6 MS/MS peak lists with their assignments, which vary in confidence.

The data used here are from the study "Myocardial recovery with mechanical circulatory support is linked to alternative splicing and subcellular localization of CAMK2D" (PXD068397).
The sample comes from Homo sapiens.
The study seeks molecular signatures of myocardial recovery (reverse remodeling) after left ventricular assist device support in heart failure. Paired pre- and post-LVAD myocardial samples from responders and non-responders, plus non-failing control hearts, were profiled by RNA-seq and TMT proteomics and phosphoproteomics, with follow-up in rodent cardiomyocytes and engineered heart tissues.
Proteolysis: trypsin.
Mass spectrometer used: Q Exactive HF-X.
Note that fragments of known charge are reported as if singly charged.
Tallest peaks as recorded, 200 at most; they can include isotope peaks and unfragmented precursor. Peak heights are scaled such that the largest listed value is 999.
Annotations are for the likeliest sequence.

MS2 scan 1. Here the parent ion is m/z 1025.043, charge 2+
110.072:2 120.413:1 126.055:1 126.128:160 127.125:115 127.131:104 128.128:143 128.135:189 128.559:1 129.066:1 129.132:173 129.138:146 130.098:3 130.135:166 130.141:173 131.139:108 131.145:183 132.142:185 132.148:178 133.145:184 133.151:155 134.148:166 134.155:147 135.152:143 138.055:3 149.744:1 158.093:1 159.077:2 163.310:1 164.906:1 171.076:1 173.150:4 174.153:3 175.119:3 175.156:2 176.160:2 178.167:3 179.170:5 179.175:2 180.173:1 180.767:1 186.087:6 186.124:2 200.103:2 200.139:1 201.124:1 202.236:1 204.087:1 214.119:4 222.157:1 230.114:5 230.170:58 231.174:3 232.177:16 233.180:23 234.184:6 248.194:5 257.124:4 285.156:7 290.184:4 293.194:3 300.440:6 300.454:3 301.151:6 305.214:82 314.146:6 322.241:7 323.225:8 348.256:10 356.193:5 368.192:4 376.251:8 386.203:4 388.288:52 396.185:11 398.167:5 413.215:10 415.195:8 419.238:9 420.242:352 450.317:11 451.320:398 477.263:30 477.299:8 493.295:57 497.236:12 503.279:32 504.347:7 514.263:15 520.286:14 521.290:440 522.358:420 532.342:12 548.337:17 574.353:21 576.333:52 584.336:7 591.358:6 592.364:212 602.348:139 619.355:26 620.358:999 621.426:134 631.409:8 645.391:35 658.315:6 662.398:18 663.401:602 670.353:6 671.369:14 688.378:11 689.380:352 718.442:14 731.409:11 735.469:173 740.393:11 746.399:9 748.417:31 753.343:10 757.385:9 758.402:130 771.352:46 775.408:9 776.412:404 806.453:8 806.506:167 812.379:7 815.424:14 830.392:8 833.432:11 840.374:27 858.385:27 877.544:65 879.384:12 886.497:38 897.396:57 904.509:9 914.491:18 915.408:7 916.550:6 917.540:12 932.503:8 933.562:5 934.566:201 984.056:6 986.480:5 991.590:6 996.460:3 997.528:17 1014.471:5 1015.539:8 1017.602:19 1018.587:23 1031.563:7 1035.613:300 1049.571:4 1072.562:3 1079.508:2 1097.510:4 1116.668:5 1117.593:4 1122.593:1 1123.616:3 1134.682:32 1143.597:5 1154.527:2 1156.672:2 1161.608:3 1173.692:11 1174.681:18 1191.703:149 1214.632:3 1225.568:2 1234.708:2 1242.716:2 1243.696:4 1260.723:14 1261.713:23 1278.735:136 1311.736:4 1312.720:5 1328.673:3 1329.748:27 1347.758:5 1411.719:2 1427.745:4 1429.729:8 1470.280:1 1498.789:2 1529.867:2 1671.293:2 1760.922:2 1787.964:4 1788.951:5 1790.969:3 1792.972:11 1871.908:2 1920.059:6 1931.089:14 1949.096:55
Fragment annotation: 126.128 is reporter | 127.125 is reporter | 127.131 is reporter | 128.128 is reporter | 128.135 is reporter | 129.066 is int(GA) | 129.132 is reporter | 129.138 is reporter | 130.135 is reporter | 130.141 is reporter | 131.139 is reporter | 131.145 is reporter | 132.142 is reporter | 132.148 is reporter | 133.145 is reporter | 133.151 is reporter | 134.148 is reporter | 134.155 is reporter | 135.152 is reporter | 158.093 is int(AN-CO) | 159.077 is int(TG) | 186.087 is int(AN) | 186.124 is int(NV-CO) | 200.103 is int(GAA) | 201.124 is int(TV) | 214.119 is int(NV) | 230.114 is int(TGA) | 257.124 is int(AAN) | 285.156 is int(ANV) | 301.151 is int(TGAA) | 305.214 is tag ion | 314.146 is int(GAAN) | 356.193 is int(AANV) | 420.242 is b1 | 451.320 is y1 | 493.295 is a2 | 503.279 is b2-H2O | 504.347 is y2-H2O | 521.290 is b2 | 522.358 is y2 | 592.364 is a3 | 602.348 is b3-H2O | 620.358 is b3 | 621.426 is y3 | 718.442 is y4-NH3 | 735.469 is y4 | 753.343 is b4-H2O | 771.352 is b4 | 806.506 is y5 | 815.424 is y14++ | 830.392 is a5 | 840.374 is b5-H2O | 858.385 is b5 | 877.544 is y6 | 897.396 is b6-H2O | 915.408 is b6 | 917.540 is y7-NH3 | 934.566 is y7 | 986.480 is a7 | 996.460 is b7-H2O | 1014.471 is b7 | 1017.602 is y8-H2O | 1018.587 is y8-NH3 | 1035.613 is y8 | 1097.510 is b8-H2O | 1116.668 is y9-H2O | 1134.682 is y9 | 1154.527 is b9-H2O | 1173.692 is y10-H2O | 1174.681 is y10-NH3 | 1191.703 is y10 | 1225.568 is b10-H2O | 1260.723 is y11-H2O | 1261.713 is y11-NH3 | 1278.735 is y11 | 1411.719 is y12-H2O | 1429.729 is y12
Assignment: [+304.2071]-DTVC[+47.9847]SGVTGAANVAK[+304.2071] (prob. 40%)

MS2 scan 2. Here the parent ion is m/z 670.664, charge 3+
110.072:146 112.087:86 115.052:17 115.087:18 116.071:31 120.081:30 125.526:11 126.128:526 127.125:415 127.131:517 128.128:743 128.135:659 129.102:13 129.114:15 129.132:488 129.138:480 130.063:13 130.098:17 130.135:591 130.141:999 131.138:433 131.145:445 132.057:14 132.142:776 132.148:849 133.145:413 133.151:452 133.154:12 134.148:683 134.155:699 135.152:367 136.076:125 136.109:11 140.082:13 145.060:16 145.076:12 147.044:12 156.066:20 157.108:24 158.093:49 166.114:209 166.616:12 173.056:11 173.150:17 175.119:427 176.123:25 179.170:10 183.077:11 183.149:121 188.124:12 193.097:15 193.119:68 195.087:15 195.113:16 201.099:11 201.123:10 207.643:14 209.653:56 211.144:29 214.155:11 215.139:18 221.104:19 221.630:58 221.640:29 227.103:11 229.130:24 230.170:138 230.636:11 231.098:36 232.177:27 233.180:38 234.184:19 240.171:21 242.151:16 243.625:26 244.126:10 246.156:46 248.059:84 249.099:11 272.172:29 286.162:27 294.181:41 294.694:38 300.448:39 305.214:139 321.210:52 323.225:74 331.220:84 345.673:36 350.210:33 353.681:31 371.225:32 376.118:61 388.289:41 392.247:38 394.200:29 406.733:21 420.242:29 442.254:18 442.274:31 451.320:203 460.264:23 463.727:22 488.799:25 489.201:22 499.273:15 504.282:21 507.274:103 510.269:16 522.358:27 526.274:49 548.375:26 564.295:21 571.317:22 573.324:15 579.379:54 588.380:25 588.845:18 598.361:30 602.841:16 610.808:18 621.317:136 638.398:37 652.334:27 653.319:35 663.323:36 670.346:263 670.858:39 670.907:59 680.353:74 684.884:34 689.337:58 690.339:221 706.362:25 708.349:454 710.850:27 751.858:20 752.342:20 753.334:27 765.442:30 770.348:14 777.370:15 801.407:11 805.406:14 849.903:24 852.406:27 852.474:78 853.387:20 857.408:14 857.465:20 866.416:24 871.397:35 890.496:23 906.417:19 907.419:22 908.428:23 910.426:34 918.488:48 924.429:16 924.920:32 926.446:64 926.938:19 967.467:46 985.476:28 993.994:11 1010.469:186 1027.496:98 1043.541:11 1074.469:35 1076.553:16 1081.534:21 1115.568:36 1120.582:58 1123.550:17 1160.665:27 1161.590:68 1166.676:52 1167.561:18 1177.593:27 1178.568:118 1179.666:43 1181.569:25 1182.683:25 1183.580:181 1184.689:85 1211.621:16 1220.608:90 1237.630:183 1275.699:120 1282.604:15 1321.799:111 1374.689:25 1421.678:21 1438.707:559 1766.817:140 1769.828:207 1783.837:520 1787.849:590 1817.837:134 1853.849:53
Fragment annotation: 112.087 is immonium R-NH3 | 126.128 is reporter | 127.125 is reporter | 127.131 is reporter | 128.128 is reporter | 128.135 is reporter | 129.114 is immonium R | 129.132 is reporter | 129.138 is reporter | 130.135 is reporter | 130.141 is reporter | 131.138 is reporter | 131.145 is reporter | 132.142 is reporter | 132.148 is reporter | 133.145 is reporter | 133.151 is reporter | 133.154 is reporter | 134.148 is reporter | 134.155 is reporter | 135.152 is reporter | 136.076 is immonium Y | 157.108 is y1-H2O | 158.093 is y1-NH3 | 166.114 is y2++ | 166.616 is y2++ M+1 | 175.119 is y1 | 176.123 is y1 M+1 | 221.630 is y3-H2O++ | 230.636 is y3++ | 305.214 is tag ion | 331.220 is y2 | 392.247 is b1 | 442.254 is y3-H2O | 460.264 is y3 | 507.274 is b2 | 564.295 is b3 | 621.317 is b4 | 680.353 is a5 | 690.339 is b5-H2O | 706.362 is y5-CH4SO | 708.349 is b5 | 751.858 is y13++ | 753.334 is y5-NH3 | 805.406 is b6 | 890.496 is a7 | 918.488 is b7 | 926.446 is y7-CH4SO | 1027.496 is y8-CH4SO | 1074.469 is y8-NH3 | 1076.553 is b9 | 1237.630 is y10-CH4SO | 1438.707 is y13-CH4SO | 1817.837 is b14-NH3
Assignment: [+304.2071]-SDGGSPITGYYM[+15.9949]ERR picked at isotope +1 (prob. 99%)
Share of listed intensity explained: 68%
Taxon: Homo sapiens

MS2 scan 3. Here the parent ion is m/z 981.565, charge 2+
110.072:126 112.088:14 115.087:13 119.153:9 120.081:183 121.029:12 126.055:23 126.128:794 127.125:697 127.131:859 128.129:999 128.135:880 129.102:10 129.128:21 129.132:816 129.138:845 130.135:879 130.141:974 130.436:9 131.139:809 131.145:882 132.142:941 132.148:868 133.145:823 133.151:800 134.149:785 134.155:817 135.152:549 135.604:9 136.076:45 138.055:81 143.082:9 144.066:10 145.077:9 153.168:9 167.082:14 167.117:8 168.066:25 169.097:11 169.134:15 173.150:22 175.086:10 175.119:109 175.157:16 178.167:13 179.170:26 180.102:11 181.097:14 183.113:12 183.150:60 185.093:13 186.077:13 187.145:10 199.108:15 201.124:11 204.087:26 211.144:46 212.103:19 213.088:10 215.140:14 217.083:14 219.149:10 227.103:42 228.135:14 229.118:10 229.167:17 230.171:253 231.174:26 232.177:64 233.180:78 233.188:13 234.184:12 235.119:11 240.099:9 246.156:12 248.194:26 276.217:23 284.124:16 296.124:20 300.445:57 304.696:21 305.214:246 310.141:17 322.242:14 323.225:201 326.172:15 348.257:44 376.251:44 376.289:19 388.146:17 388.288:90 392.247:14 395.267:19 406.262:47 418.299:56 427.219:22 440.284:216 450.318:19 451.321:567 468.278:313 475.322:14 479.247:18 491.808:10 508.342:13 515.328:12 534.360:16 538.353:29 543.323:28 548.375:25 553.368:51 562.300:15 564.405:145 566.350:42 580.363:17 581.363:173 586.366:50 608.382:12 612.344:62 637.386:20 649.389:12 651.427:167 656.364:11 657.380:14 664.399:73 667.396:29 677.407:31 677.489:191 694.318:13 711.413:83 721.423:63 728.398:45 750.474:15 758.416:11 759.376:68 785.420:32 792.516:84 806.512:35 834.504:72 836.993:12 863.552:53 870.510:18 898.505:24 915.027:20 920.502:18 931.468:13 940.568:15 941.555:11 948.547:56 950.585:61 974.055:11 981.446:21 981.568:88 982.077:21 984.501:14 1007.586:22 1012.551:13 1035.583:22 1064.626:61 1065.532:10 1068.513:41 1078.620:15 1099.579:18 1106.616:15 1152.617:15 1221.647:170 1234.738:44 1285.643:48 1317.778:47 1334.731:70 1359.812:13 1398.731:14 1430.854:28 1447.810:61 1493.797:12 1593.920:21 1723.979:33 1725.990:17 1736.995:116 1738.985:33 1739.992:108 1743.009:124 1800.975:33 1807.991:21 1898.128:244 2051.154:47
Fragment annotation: 126.128 is reporter | 127.125 is reporter | 127.131 is reporter | 128.129 is reporter | 128.135 is reporter | 129.128 is reporter | 129.132 is reporter | 129.138 is reporter | 130.135 is reporter | 130.141 is reporter | 131.139 is reporter | 131.145 is reporter | 132.142 is reporter | 132.148 is reporter | 133.145 is reporter | 133.151 is reporter | 134.149 is reporter | 134.155 is reporter | 135.152 is reporter | 136.076 is immonium Y | 305.214 is tag ion | 388.146 is int(NSAD) | 440.284 is a1 | 451.321 is y1 | 468.278 is b1 | 553.368 is a2 | 564.405 is y2 | 581.363 is b2 | 664.399 is b3-CH4SO | 677.489 is y3 | 721.423 is b4-CH4SO | 728.398 is b3 | 785.420 is b4 | 792.516 is y4 | 834.504 is b5-CH4SO | 863.552 is y5 | 870.510 is a5 | 898.505 is b5 | 948.547 is b6-CH4SO | 950.585 is y6 | 981.568 is prec++ | 982.077 is prec++ M+1 | 1012.551 is b6 | 1035.583 is b7-CH4SO | 1064.626 is y7 | 1099.579 is b7 | 1106.616 is b8-CH4SO | 1221.647 is b9-CH4SO | 1234.738 is y9 | 1285.643 is b9 | 1317.778 is y10-CH4SO | 1334.731 is b10-CH4SO | 1398.731 is b10 | 1430.854 is y11-CH4SO | 1447.810 is b11-CH4SO | 1493.797 is b11-H2O
Assignment: [+304.2071]-YLM[+15.9949]GLNSADLLK[+304.2071] (prob. 99%)
Share of listed intensity explained: 81%
Peptide ends: one end was not made by the enzyme

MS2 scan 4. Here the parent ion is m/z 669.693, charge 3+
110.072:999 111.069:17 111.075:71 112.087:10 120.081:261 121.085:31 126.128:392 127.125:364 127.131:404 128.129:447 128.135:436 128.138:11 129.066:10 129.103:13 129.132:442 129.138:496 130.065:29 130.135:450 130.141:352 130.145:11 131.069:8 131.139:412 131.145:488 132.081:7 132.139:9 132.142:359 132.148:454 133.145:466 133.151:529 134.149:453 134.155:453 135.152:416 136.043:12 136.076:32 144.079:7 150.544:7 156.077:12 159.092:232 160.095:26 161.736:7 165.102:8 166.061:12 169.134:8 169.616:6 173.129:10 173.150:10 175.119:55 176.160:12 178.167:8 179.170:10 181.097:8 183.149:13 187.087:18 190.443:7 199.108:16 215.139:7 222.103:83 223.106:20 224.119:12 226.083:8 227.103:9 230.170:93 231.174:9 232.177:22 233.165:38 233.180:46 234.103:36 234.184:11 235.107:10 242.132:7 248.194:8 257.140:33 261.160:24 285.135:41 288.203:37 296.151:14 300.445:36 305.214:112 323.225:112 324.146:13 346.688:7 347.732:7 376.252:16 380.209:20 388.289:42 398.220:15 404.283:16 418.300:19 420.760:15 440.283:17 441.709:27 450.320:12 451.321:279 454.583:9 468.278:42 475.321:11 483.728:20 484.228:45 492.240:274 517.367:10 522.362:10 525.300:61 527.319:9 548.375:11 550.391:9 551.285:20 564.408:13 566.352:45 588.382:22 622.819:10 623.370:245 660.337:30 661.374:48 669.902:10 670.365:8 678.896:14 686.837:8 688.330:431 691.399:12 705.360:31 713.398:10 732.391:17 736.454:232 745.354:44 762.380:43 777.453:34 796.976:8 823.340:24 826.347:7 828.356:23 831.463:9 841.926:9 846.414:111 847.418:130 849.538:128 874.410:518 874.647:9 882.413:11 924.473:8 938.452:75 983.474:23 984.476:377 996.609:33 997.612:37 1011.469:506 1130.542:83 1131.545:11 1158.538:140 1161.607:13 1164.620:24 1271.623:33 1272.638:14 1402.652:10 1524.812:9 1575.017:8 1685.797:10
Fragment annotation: 110.072 is immonium H | 111.075 is immonium H M+1 | 120.081 is immonium F | 121.085 is immonium F M+1 | 126.128 is reporter | 127.125 is reporter | 127.131 is reporter | 128.129 is reporter | 128.135 is reporter | 128.138 is reporter | 129.132 is reporter | 129.138 is reporter | 130.135 is reporter | 130.141 is reporter | 130.145 is reporter | 131.139 is reporter | 131.145 is reporter | 132.139 is reporter | 132.142 is reporter | 132.148 is reporter | 133.145 is reporter | 133.151 is reporter | 134.149 is reporter | 134.155 is reporter | 135.152 is reporter | 136.076 is immonium Y | 159.092 is immonium W | 160.095 is immonium W M+1 | 233.165 is int(FL-CO) | 257.140 is int(HF-CO) | 261.160 is int(FL) | 285.135 is int(HF) | 296.151 is int(WH-CO) | 305.214 is tag ion | 324.146 is int(WH) | 398.220 is int(HFL) | 440.283 is a1 | 451.321 is y1 | 468.278 is b1 | 525.300 is b2 | 566.352 is y2 | 623.370 is y3 | 660.337 is a3 | 688.330 is b3 | 736.454 is y4 | 846.414 is a4 | 849.538 is y5 | 874.410 is b4 | 983.474 is a5 | 996.609 is y6 | 997.612 is y6 M+1 | 1011.469 is b5 | 1130.542 is a6 | 1131.545 is a6 M+1 | 1158.538 is b6 | 1271.623 is b7
Assignment: [+304.2071]-YGM[+31.9898]WHFLLGDK[+304.2071] (prob. 90%)
Share of listed intensity explained: 83%
Taxon: Homo sapiens

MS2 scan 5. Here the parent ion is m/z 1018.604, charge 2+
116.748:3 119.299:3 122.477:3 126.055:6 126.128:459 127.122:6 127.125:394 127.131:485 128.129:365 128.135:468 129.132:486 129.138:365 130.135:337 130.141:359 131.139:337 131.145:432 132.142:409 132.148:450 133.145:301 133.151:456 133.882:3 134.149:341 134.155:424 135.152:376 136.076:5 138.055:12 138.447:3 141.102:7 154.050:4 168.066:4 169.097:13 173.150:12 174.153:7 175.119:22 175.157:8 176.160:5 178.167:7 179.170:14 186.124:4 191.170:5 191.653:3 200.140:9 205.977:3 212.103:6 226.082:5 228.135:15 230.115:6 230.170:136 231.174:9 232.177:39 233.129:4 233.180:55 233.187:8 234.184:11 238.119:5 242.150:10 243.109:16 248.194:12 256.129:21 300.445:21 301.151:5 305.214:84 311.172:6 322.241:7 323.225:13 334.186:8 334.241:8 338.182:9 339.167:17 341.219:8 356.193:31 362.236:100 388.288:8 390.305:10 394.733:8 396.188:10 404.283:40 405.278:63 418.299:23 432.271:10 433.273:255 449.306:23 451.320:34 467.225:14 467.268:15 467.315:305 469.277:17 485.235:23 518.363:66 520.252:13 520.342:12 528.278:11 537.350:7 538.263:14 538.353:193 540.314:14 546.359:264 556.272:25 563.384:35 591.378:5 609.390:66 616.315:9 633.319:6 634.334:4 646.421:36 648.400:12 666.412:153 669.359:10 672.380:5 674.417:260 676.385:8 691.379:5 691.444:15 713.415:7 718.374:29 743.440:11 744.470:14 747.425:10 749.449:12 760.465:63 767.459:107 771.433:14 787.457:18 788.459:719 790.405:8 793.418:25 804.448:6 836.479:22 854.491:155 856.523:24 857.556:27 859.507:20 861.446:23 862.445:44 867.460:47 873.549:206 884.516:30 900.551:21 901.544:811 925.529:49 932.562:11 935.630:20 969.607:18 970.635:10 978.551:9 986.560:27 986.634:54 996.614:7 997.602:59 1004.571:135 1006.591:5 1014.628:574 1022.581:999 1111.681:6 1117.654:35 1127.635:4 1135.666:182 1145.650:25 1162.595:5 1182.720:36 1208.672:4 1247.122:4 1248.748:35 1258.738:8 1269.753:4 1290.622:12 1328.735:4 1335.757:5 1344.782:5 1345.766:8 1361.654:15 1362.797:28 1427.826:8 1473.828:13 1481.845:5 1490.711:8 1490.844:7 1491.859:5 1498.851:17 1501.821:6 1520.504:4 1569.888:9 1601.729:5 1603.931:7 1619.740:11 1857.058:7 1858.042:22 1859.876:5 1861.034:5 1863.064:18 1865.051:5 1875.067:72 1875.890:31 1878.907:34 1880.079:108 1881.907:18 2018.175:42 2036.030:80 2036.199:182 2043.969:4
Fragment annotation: nothing assigned
Assignment: no reliable match

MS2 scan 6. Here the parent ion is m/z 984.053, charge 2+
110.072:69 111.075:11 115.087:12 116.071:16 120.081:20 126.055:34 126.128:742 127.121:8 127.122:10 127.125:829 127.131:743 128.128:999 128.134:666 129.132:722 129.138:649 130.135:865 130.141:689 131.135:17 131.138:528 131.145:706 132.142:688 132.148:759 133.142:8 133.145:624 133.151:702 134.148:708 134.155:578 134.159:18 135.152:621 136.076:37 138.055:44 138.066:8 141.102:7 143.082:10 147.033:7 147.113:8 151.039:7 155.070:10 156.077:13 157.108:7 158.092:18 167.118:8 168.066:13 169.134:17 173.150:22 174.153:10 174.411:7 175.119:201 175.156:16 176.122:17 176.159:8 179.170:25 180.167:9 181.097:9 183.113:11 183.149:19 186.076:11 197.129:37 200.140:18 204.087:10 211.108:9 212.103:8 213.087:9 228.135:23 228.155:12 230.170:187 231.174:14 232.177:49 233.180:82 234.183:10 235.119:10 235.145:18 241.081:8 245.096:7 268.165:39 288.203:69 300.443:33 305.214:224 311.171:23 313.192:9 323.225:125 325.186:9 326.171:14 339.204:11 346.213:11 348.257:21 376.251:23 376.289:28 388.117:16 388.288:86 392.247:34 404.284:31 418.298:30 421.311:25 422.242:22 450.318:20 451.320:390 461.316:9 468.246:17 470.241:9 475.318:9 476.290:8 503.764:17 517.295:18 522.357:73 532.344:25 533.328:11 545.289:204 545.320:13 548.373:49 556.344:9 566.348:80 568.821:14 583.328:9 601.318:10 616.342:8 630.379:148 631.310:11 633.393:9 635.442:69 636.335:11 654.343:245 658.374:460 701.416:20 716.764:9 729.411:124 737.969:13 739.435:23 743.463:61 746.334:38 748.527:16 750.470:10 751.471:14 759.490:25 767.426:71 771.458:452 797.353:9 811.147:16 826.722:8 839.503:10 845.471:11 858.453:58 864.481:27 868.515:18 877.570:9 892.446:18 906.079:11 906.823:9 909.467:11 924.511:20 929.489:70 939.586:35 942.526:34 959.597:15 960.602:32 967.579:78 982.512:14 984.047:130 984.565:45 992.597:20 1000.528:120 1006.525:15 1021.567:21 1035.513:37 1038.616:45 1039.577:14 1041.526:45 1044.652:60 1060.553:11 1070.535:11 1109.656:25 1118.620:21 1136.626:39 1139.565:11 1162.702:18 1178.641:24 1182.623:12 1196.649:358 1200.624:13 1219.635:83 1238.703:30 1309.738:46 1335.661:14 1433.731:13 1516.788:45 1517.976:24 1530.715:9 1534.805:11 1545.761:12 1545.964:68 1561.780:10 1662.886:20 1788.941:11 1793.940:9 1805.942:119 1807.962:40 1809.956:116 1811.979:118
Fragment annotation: 115.087 is int(AA-CO) | 126.128 is reporter | 127.121 is reporter | 127.122 is reporter | 127.125 is reporter | 127.131 is reporter | 128.128 is reporter | 128.134 is reporter | 129.132 is reporter | 129.138 is reporter | 130.135 is reporter | 130.141 is reporter | 131.135 is reporter | 131.138 is reporter | 131.145 is reporter | 132.142 is reporter | 132.148 is reporter | 133.142 is reporter | 133.145 is reporter | 133.151 is reporter | 134.148 is reporter | 134.155 is reporter | 134.159 is reporter | 135.152 is reporter | 136.076 is immonium Y | 143.082 is int(AA) | 169.134 is int(PV-CO) | 197.129 is int(PV) | 268.165 is int(PVA) | 305.214 is tag ion | 339.204 is int(PVAA) | 451.320 is y1 | 468.246 is int(PVAAE) | 517.295 is a2 | 545.289 is b2 | 566.348 is y2 | 630.379 is a3 | 631.310 is int(PVAAEY) | 658.374 is b3 | 729.411 is y3 | 743.463 is a4 | 767.426 is y11++ | 771.458 is b4 | 858.453 is y4 | 868.515 is b5 | 929.489 is y5 | 939.586 is a6 | 967.579 is b6 | 984.047 is prec++ | 1000.528 is y6 | 1038.616 is b7 | 1109.656 is b8 | 1178.641 is y8-H2O | 1196.649 is y8 | 1238.703 is b9 | 1309.738 is y9 | 1516.788 is b11
Assignment: [+304.2071]-EE[-18.0106]IIPVAAEYDK[+304.2071] (prob. 50%); or [+304.2071]-E[-18.0106]EIIPVAAEYDK[+304.2071] (prob. 40%)
Same sequence; the site is what is uncertain.
Taxon: Homo sapiens